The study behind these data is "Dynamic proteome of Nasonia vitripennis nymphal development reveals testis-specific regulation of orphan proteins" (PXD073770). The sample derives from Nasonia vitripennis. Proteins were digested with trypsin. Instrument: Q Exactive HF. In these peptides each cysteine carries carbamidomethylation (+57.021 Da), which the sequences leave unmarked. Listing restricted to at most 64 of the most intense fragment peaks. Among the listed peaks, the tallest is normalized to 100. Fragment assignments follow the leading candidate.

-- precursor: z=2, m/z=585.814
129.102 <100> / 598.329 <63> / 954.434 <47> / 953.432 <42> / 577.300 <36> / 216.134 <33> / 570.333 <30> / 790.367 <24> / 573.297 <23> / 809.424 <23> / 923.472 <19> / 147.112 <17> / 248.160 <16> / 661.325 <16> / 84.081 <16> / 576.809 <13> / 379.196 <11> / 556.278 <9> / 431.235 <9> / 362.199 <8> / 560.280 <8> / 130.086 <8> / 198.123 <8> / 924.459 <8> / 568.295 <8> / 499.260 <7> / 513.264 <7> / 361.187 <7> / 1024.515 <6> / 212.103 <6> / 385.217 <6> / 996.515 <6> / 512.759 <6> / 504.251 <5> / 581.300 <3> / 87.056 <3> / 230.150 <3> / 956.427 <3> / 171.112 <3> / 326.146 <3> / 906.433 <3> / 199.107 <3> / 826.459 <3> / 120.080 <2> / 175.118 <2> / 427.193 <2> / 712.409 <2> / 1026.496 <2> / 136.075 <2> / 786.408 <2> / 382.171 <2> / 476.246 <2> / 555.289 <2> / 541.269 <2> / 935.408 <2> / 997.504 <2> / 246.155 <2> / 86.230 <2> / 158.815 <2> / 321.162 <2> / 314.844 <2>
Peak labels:
y1+	147.112
y2+	248.160
y3+	362.199
y4+	476.246
y5+	573.297
y7+	786.408
b3+	385.217
b4+	499.260
b5+	598.329
b7+	809.424
b8+	923.472
b9+	1024.515
b9++	512.759
y1-H2O+	129.102
y1-NH3+	130.086
y2-H2O+	230.150
y5-H2O+	555.289
y9-H2O+	996.515
b5-NH3+	581.300
b8-NH3+	906.433
b9-NH3++	504.251
a5+	570.333
precursor-H2O++	576.809
precursor-NH3++	577.300
internal-PN	212.103
internal-PNN	326.146
internal-PNNT	427.193
K-NH3 immonium	84.081
N immonium	87.056
b9++ iso1	513.264
Peptide candidates:
  RVENVPNNTK (99%)
Modifications: none
Chemical formula: C48H83N17O17
Explained intensity: 62%
Backbone bonds with an ion: 7 of 9
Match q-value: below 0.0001
Likely interfering peptide: SKYETEANAR, 2+, precursor 584.78. Ions: y1+ 175.118, b2+ 216.134, y2+ 246.155, b3+ 379.196, y4+ 431.235, y5+ 560.280, y6+ 661.325, y7+ 790.367, y8+ 953.432